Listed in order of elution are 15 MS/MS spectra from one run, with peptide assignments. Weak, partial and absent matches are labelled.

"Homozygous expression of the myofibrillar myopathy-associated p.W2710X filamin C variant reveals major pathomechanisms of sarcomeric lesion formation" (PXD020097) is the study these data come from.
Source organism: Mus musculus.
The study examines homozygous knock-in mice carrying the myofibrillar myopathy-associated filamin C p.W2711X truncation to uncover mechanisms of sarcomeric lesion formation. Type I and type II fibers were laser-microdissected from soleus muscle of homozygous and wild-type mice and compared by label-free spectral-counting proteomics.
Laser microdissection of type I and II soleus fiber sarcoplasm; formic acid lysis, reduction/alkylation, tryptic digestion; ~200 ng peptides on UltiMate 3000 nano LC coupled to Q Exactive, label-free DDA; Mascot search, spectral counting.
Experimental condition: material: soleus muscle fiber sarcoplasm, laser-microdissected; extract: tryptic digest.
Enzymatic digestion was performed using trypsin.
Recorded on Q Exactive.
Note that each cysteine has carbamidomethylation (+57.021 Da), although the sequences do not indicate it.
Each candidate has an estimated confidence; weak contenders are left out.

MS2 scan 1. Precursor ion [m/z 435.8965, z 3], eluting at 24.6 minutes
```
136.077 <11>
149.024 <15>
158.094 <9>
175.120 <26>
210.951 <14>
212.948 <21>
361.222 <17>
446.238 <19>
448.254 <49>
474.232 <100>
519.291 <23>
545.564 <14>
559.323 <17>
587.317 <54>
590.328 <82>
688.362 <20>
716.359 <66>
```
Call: RTSELEAASSVR, very strong
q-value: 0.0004; Species: Mus musculus
Assignments: 158.094 is y1-17, 175.120 is y1, 361.222 is y3, 446.238 is a4, 448.254 is y4, 474.232 is b4, 519.291 is y5, 559.323 is a5, 587.317 is b5, 590.328 is y6, 688.362 is a6, 716.359 is b6

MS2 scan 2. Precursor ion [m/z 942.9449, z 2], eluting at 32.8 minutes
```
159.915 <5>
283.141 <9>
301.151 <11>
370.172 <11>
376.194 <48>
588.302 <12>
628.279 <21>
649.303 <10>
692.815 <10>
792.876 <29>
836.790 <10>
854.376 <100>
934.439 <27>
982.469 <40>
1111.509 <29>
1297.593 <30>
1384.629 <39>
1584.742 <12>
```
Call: NSVSLSWEKPEHDGGSR, very strong
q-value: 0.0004; Species: Mus musculus
Assignments: 283.141 is b3-18, 301.151 is b3, 370.172 is b4-18, 376.194 is y4, 588.302 is b6, 628.279 is y6, 649.303 is y11^2, 692.815 is y12^2, 792.876 is y14^2, 854.376 is y8, 934.439 is p-17^2, 982.469 is y9, 1111.509 is y10, 1297.593 is y11, 1384.629 is y12, 1584.742 is y14

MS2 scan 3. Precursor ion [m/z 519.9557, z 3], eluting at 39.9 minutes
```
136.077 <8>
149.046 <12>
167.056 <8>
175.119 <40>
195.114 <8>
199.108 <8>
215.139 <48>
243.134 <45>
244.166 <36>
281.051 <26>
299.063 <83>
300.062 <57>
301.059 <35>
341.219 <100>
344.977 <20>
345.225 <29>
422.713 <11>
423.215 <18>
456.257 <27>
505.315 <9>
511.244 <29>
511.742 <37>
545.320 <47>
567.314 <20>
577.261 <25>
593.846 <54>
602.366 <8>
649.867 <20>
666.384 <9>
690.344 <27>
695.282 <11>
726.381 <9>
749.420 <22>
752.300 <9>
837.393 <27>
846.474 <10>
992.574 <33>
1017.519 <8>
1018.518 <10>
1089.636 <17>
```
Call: IEEPPPTKVPEPPK, very strong
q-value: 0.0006; Species: Mus musculus
Assignments: 215.139 is a2, 243.134 is b2, 244.166 is y2, 341.219 is y3, 545.320 is y10^2, 567.314 is y5, 593.846 is y11^2, 666.384 is y6, 992.574 is y9, 1089.636 is y10

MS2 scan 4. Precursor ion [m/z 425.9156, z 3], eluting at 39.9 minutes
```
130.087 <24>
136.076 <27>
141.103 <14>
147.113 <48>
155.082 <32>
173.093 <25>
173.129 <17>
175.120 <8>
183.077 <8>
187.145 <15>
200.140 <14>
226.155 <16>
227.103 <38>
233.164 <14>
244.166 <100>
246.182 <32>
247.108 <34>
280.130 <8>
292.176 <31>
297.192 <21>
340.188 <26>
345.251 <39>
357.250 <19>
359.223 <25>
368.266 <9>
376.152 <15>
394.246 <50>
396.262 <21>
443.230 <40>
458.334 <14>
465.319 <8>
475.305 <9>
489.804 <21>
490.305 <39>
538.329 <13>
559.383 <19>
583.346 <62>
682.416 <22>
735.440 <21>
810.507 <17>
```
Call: EAPPAKVPEIPK, very strong
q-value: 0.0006; Species: Mus musculus
Assignments: 130.087 is y1-17, 147.113 is y1, 173.093 is a2, 183.077 is b2-18, 226.155 is y2-18, 244.166 is y2, 280.130 is b3-18, 292.176 is y5^2, 297.192 is int(PAK), 340.188 is int(PEI), 357.250 is y3, 359.223 is y10^3, 394.246 is int(PPAK), 396.262 is int(PAKV), 489.804 is y9^2, 538.329 is y10^2, 583.346 is y5, 682.416 is y6, 810.507 is y7

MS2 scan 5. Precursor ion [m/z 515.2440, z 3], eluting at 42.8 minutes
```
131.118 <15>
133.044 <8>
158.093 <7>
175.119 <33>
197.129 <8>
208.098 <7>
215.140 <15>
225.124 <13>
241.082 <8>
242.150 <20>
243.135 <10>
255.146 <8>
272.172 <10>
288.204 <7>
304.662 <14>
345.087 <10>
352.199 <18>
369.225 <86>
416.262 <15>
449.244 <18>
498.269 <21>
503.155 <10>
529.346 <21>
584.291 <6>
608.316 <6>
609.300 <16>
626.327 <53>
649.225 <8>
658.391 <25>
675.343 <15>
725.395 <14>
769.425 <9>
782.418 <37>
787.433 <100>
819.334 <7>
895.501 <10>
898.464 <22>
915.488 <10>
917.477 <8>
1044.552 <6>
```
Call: DSCSAQLGVQEPPR, very strong
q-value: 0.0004; Species: Mus musculus
Assignments: 133.044 is immonium C(cam), 158.093 is y1-17, 175.119 is y1, 255.146 is y2-17, 272.172 is y2, 304.662 is y5-18^2, 345.087 is b3-18, 352.199 is y3-17, 369.225 is y3, 498.269 is y4, 503.155 is b5-18, 608.316 is y5-18, 609.300 is y5-17, 626.327 is y5, 649.225 is b6, 725.395 is y6, 782.418 is y7, 819.334 is b8, 895.501 is y8
Probably co-isolated: LQEEIQLR (2+), giving 242.150 is b2, 288.204 is y2, 416.262 is y3, 529.346 is y4, 658.391 is y5, 787.433 is y6, 915.488 is y7

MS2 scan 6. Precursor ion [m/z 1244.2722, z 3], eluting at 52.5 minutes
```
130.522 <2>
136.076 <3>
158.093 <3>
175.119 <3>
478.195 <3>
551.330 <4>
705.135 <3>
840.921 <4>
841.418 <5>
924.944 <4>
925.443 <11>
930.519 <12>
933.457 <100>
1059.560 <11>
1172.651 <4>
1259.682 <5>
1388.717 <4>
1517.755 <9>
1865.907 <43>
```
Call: GQAVEVSYTGELGTRMWVSSRSAGEVTTYENLPR, weak
Assignments: 136.076 is immonium Y, 158.093 is a2, 175.119 is y1, 924.944 is b17-17^2, 933.457 is b17^2, 1865.907 is b17

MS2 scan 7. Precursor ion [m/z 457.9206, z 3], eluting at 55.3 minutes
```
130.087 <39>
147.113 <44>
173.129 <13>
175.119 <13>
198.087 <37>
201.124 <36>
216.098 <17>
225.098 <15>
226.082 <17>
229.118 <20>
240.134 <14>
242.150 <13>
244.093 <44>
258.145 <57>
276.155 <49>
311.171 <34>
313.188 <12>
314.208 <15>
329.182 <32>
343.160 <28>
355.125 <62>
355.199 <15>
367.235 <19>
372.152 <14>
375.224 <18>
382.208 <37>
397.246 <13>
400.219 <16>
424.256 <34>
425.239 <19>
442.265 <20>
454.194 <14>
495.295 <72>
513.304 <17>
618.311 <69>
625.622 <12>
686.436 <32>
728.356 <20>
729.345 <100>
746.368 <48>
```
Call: QSILAIQNEVEK, very strong
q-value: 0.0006; Species: Mus musculus
Assignments: 130.087 is y1-17, 147.113 is y1, 173.129 is int(SI-28), 198.087 is b2-18, 201.124 is int(SI), 216.098 is b2, 226.082 is int(NE-18), 229.118 is int(EV), 242.150 is int(IQ), 244.093 is int(NE), 258.145 is y2-18, 276.155 is y2, 311.171 is b3-18, 313.188 is int(AIQ), 314.208 is int(SIL), 329.182 is b3, 343.160 is int(NEV), 372.152 is int(QNE), 375.224 is y3, 424.256 is b4-18, 425.239 is b4-17, 442.265 is b4, 495.295 is b5-18, 513.304 is b5, 618.311 is y5, 728.356 is y6-18, 729.345 is y6-17, 746.368 is y6

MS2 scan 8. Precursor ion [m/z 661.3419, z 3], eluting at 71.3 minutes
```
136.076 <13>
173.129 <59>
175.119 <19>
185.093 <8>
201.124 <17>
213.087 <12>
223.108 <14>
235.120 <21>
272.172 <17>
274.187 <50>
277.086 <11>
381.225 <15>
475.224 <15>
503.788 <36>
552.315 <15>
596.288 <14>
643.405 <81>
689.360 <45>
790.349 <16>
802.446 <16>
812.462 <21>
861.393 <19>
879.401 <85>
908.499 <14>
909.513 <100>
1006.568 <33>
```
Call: HPFDVPDAPPPPNIVDVR, strong
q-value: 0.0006; Species: Mus musculus
Assignments: 175.119 is y1, 185.093 is int(PD-28), 213.087 is int(PD), 235.120 is b2, 274.187 is y2, 503.788 is y9^2, 552.315 is y10^2, 596.288 is b5, 790.349 is b7-18, 812.462 is y7, 861.393 is b8-18, 879.401 is b8, 909.513 is y8, 1006.568 is y9

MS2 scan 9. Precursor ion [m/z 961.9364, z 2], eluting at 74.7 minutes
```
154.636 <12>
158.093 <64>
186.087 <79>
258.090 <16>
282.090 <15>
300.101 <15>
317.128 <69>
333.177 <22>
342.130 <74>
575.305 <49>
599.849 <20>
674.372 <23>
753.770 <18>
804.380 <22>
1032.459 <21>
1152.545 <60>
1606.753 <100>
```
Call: NAMPEDIDEYAVEIEGK, strong
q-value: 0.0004; Species: Mus musculus
Assignments: 158.093 is a2, 186.087 is b2, 300.101 is b3-17, 317.128 is b3, 333.177 is y3, 342.130 is int(PED), 575.305 is y5, 674.372 is y6, 1152.545 is y10, 1606.753 is y14

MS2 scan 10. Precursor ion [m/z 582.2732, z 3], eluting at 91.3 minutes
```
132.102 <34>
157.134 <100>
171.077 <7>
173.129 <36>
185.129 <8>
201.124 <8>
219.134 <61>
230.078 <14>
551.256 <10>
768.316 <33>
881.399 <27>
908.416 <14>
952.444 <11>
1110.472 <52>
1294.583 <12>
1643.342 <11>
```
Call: AISDELDHALNDMTSI, strong
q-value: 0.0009; Species: Mus musculus
Assignments: 132.102 is y1, 157.134 is a2, 185.129 is b2, 201.124 is y2-18, 219.134 is y2, 230.078 is int(ND), 881.399 is b8, 952.444 is b9, 1294.583 is b12

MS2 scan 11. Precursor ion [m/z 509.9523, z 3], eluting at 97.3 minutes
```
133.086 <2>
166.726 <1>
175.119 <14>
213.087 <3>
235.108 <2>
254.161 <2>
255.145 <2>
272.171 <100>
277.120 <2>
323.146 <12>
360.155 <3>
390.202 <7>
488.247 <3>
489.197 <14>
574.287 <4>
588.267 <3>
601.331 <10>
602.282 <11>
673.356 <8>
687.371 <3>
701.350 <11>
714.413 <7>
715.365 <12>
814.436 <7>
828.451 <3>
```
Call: VPDFELLLLTDPR, very strong
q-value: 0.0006; Species: Mus musculus
Assignments: 175.119 is y1, 213.087 is int(PD), 254.161 is y2-18, 255.145 is y2-17, 272.171 is y2, 277.120 is int(FE), 360.155 is int(PDF), 390.202 is int(FEL), 488.247 is y4, 489.197 is int(PDFE), 588.267 is b5, 601.331 is y5, 602.282 is int(PDFEL), 673.356 is a6, 701.350 is b6, 714.413 is y6, 715.365 is int(PDFELL), 814.436 is b7

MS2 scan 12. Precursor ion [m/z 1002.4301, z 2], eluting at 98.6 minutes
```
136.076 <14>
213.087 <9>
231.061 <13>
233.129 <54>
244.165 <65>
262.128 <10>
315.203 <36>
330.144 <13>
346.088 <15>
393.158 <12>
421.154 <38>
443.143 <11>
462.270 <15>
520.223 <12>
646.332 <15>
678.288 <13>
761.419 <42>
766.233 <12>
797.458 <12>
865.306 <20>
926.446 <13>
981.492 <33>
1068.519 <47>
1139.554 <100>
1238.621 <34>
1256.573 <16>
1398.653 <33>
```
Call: DDDPYCVACFGELFAPK, very strong
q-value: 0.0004; Species: Mus musculus
Assignments: 136.076 is immonium Y, 213.087 is int(DP), 231.061 is b2, 244.165 is y2, 315.203 is y3, 346.088 is b3, 421.154 is int(PYC), 443.143 is b4, 462.270 is y4, 520.223 is int(PYCV), 761.419 is y7, 766.233 is b6, 865.306 is b7, 1068.519 is y9, 1139.554 is y10, 1238.621 is y11, 1398.653 is y12

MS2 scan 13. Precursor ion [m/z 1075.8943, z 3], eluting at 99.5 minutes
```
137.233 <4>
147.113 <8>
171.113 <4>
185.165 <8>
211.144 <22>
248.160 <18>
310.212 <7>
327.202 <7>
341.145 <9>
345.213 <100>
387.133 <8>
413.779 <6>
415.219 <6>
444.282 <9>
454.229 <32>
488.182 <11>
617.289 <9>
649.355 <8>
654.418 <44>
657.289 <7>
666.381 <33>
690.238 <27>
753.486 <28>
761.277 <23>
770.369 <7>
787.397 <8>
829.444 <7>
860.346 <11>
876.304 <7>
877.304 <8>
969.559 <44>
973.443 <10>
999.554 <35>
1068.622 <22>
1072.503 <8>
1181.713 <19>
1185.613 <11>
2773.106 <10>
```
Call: VLPENIYGIGEPCETSDAVLVSEVPLVPTK, strong
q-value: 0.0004; Species: Mus musculus
Assignments: 147.113 is y1, 171.113 is int(GI), 185.165 is a2, 211.144 is int(LP), 248.160 is y2, 310.212 is b3, 327.202 is y3-18, 341.145 is int(PEN), 345.213 is y3, 387.133 is int(EPC), 415.219 is int(VSEV), 444.282 is y4, 454.229 is int(LPEN), 488.182 is int(PCET), 617.289 is int(PENIY), 649.355 is b6-17, 654.418 is y6, 666.381 is b6, 690.238 is int(PCETSD), 753.486 is y7, 829.444 is b7, 969.559 is y9, 999.554 is b9, 1068.622 is y10, 1181.713 is y11, 1185.613 is b11

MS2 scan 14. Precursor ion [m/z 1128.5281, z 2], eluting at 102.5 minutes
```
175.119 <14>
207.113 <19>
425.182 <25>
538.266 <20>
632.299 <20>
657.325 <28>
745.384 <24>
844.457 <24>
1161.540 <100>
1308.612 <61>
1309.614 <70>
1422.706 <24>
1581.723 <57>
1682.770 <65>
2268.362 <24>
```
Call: EPFSLTCLFSDDVLEAEQR, strong
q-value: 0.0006; Species: Mus musculus
Assignments: 175.119 is y1, 632.299 is y5, 657.325 is b6-18, 745.384 is y6, 844.457 is y7, 1161.540 is y10, 1308.612 is y11, 1309.614 is y11 iso1, 1581.723 is y13, 1682.770 is y14

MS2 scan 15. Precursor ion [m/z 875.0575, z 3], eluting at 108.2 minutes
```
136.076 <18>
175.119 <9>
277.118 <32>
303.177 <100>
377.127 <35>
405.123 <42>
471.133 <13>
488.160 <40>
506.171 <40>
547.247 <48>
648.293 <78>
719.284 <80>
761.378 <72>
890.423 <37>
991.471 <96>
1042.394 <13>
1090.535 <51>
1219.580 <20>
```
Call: CNFTNVQETYFEVTELTEDQR, strong
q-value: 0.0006; Species: Mus musculus
Assignments: 136.076 is immonium Y, 175.119 is y1, 277.118 is int(FE), 303.177 is y2, 405.123 is b3-17, 506.171 is b4-17, 547.247 is y4, 648.293 is y5, 719.284 is b6-17, 761.378 is y6, 890.423 is y7, 991.471 is y8, 1090.535 is y9, 1219.580 is y10